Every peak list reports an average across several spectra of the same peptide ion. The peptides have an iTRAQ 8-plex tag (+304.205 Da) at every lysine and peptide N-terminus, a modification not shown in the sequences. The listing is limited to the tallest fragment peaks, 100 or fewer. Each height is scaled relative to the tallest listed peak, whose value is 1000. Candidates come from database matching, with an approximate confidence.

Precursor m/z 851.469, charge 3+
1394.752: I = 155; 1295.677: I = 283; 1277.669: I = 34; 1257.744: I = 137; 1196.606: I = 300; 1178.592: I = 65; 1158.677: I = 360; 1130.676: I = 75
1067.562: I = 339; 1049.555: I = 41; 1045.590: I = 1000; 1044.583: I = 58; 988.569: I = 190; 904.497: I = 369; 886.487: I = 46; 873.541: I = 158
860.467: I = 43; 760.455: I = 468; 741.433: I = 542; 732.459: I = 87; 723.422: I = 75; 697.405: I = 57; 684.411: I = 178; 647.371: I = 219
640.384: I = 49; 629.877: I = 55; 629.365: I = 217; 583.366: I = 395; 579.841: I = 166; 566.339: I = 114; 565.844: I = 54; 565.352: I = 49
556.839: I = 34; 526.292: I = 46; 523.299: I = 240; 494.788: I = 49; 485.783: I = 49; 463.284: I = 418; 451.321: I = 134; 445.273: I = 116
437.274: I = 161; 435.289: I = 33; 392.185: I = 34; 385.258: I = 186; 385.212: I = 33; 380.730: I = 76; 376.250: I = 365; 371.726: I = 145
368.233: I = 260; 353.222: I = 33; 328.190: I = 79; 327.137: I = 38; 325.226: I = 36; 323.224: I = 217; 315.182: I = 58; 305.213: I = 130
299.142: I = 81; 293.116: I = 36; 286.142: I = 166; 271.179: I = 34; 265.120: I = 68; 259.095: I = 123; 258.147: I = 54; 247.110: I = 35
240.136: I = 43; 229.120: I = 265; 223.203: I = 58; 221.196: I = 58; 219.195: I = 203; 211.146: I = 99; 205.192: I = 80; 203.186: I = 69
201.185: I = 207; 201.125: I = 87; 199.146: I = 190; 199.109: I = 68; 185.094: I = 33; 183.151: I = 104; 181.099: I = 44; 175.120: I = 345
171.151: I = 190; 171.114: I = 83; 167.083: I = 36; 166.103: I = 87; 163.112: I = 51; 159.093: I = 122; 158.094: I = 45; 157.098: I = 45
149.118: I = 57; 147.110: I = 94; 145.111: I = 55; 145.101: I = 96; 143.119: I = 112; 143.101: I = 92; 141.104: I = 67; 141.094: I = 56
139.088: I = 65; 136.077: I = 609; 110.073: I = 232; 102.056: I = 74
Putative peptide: ASPSLLDGIVVEYYGTPTPLR
ID confidence: 99%
Chemical formula: C110[13C]7H186N27[15N]O35 | From protein: Ribosome-recycling factor (frr, P0A805) | Location: 32-52 | Taxon: Escherichia coli
Marked peaks:
ion	m/z
immonium E	102.056
immonium Y	136.077
internal-GI-28	143.119
internal-SP-28	157.098
y1-17	158.094
internal-SP-18	167.083
internal-GI	171.114
internal-VV-28	171.151
y1	175.120
internal-TP-18	181.099
internal-PL-28	183.151
internal-SP	185.094
internal-TP	199.109
internal-VV	199.146
internal-SL	201.125
internal-PL	211.146
internal-LD	229.120
internal-EY-28	265.120
y2-17	271.179
internal-LDG	286.142
internal-EY	293.116
internal-YY-28	299.142
tag ion	305.213
internal-YY	327.137
internal-VVE	328.190
y3-17	368.233
b1	376.250
internal-SPSL	385.212
y3	385.258
internal-VEY	392.185
a2	435.289
b2-18	445.273
b2	463.284
internal-PSLLD	526.292
y5-18	565.352
y5-17	566.339
y5	583.366
b4-18	629.365
b4	647.371
y6	684.411
y7-18	723.422
a5	732.459
y7	741.433
b5	760.455
b6	873.541
y8-18	886.487
y8	904.497
b7	988.569
b8	1045.590
y9-18	1049.555
y9	1067.562
a9	1130.676
b9	1158.677
y10-18	1178.592
y10	1196.606
b10	1257.744
y11-18	1277.669
y11	1295.677
y12	1394.752

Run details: Organism of origin: Escherichia coli. Peptide fragmentation: HCD.